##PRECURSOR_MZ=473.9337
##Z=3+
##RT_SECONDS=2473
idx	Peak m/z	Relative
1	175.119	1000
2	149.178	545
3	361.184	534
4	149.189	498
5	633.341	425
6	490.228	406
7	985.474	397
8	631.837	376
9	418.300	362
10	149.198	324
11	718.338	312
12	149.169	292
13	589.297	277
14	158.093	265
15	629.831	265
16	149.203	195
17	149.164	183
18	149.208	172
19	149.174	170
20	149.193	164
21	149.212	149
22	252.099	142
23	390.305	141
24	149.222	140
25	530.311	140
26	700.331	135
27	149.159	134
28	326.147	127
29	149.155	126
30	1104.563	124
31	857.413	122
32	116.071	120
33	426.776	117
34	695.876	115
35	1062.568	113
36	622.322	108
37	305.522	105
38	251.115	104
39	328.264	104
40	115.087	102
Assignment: [+304.2071]-LQREVEGER (confidence 0.99)
Modifications: a TMTpro tag on the N-terminus
Calculated monoisotopic mass: 1418.7802 Da
Error: -0.7 ppm
Intensity explained: 42%
Bond coverage: 6 of 8
Order not shown by the fragments: Q2-R3, G7-E8
Labelled peaks: 158.093 = y1-NH3, 175.119 = y1, 361.184 = y3, 390.305 = a1, 418.300 = b1, 490.228 = y4, 530.311 = b6++, 589.297 = y5, 700.331 = y6-H2O, 718.338 = y6, 857.413 = y7-NH3, 985.474 = y8-NH3

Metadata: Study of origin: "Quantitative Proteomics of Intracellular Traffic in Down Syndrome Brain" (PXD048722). The sample was obtained from Mus musculus. The sample: strain: Ts65Dn x B6C3F1 offspring; material: cerebral cortex synaptic fraction; extract: Triton-insoluble synaptic fraction. Digestion: trypsin. Instrument | Orbitrap Fusion.